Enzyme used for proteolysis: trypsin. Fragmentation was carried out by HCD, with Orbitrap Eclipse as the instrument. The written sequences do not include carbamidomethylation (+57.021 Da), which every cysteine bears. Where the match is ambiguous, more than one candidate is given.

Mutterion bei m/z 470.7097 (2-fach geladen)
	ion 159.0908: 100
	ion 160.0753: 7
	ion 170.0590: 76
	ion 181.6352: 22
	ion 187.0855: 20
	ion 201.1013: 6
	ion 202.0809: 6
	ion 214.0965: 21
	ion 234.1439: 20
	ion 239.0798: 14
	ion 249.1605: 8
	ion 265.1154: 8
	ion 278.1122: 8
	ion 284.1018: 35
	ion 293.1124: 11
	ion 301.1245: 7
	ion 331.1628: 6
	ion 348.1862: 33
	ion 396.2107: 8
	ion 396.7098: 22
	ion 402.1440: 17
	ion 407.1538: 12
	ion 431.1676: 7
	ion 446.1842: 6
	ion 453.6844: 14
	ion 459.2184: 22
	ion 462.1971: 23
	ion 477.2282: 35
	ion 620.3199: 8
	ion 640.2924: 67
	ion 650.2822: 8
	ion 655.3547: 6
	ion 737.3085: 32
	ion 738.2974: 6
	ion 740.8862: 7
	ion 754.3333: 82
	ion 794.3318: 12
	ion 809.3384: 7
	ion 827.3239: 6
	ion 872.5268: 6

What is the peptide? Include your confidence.
- WNYENSK: 0.99

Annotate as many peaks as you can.
159.0908: W immonium, 202.0809: NS internal, 234.1439: y(2), 265.1154: YE-CO internal, 278.1122: NY internal, 284.1018: b(2)-NH3, 293.1124: YE internal, 301.1245: b(2), 331.1628: y(3)-NH3, 348.1862: y(3), 407.1538: NYE internal, 446.1842: b(3)-H2O, 459.2184: y(4)-H2O, 462.1971: precursor-NH3++, 477.2282: y(4), 640.2924: y(5), 737.3085: y(6)-NH3, 754.3333: y(6)

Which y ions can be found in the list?
y2, y3, y4, y5 and y6.

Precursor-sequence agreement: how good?
A theoretical m/z of 470.7116 puts the error at -4.0 ppm.